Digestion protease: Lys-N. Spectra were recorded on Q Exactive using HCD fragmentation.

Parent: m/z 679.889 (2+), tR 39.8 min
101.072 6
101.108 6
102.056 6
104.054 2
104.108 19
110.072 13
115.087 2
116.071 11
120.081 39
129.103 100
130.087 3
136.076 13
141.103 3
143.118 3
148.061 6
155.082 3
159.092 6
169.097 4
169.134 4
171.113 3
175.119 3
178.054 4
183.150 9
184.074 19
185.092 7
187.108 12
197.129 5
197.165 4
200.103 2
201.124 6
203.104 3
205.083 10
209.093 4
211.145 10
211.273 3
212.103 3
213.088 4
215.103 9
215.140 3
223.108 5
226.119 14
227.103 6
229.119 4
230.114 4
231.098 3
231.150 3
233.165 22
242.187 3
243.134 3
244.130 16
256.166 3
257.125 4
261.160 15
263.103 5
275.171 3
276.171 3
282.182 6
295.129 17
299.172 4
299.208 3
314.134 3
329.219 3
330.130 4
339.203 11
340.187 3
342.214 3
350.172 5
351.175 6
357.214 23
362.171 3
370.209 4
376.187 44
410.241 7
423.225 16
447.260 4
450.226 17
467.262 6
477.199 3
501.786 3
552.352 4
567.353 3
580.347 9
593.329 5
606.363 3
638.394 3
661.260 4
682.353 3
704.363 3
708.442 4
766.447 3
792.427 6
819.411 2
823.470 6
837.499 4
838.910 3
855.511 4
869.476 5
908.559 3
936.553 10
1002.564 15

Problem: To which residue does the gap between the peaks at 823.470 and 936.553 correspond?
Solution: Measured gap 113.083 versus residue mass 113.084: a match to leucine or isoleucine (L/I).

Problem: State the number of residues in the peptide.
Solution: Number of residues: 12.

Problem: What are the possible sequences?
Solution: KDLPLAQGIKFE - confident, 99%

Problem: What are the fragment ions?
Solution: immonium Q at 101.072; a1 at 101.108; immonium E at 102.056; immonium F at 120.081; y1 at 148.061; b2-H2O at 226.119; b2-NH3 at 227.103; b2 at 244.130; AQG internal at 257.125; PLA internal at 282.182; y2 at 295.129; QGI internal at 299.172; GIK internal at 299.208; a3 at 329.219; b3-H2O at 339.203; b3-NH3 at 340.187; b3 at 357.214; LAQG internal at 370.209; PLAQ internal at 410.241; y3 at 423.225; PLAQG internal at 467.262; y9^2+ at 501.786; b5 at 567.353; PLAQGI internal at 580.347; y5 at 593.329; b11^2+ at 606.363; b6 at 638.394; y6-NH3 at 704.363; b7 at 766.447; y7 at 792.427; b8 at 823.470; a9 at 908.559; b9 at 936.553; y9 at 1002.564

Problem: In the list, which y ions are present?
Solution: y1, y2, y3, y5, y7 and y9.

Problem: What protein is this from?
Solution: Aldehyde dehydrogenase (NAD(+)) (A0A1I8JDG5), residues 2580 to 2591; number of other genes with the same peptide: 5.

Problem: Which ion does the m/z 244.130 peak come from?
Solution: m/z 244.130: b2, the first 2 residues (KD), charge 1+.